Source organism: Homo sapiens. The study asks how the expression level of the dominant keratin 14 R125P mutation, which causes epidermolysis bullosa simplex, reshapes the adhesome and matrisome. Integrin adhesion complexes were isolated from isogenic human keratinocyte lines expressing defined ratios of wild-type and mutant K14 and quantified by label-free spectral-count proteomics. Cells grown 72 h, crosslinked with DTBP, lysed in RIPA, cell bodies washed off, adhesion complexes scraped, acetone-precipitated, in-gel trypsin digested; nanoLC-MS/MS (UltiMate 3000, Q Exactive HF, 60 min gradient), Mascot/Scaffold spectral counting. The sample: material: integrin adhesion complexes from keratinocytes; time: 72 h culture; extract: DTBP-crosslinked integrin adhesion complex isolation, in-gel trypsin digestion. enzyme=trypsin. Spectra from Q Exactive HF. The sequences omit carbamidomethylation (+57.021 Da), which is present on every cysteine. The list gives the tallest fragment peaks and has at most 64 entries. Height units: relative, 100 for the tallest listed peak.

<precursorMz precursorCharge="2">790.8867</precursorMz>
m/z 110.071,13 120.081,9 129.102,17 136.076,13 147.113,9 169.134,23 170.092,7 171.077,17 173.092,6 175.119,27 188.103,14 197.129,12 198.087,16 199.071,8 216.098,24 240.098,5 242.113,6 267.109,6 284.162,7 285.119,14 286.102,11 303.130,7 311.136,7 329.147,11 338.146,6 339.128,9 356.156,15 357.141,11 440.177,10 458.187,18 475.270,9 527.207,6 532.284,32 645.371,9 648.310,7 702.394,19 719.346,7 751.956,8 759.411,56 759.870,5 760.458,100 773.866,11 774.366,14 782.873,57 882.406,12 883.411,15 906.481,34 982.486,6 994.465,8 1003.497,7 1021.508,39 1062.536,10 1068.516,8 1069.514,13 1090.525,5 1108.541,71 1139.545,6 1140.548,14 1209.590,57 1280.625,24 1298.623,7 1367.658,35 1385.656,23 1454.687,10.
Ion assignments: nothing assigned
Shortlist: no peptide assigned
Precursor neutral mass: 1579.759 Da